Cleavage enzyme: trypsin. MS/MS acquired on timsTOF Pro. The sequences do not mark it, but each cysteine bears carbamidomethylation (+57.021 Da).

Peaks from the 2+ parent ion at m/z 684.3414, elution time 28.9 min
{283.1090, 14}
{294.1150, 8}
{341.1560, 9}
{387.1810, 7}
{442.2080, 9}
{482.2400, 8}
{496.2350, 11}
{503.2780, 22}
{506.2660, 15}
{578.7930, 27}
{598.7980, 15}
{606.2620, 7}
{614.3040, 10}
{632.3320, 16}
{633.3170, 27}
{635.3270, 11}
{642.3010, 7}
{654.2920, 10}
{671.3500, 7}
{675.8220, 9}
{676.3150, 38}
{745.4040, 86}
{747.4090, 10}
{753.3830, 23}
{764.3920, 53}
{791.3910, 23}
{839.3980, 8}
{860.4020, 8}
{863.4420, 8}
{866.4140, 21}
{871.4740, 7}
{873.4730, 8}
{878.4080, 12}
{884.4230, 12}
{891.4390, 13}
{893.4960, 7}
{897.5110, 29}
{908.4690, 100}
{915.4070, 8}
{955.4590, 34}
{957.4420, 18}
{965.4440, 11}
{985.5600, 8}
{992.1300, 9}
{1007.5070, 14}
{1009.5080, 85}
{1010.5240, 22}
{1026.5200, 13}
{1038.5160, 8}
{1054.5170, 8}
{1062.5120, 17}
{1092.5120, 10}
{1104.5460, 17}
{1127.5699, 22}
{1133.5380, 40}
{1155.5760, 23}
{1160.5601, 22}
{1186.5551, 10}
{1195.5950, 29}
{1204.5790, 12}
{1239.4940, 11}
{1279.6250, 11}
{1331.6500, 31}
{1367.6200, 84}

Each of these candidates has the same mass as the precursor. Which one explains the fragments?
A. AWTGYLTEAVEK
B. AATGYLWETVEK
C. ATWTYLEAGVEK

Answer C: ATWTYLEAGVEK. Count the b and y ions that match: 1 for A, 1 for B and 6 for C.

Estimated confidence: 0.99
Matched peaks:
503.2780 → y5
632.3320 → y6
745.4040 → y7
908.4690 → y8
1009.5080 → y9
1195.5950 → y10
614.3040 → y6-H2O
891.4390 → y8-NH3
1279.6250 → y11-NH3
341.1560 → b3-H2O
442.2080 → b4-H2O
675.8220 → prec-NH3^2+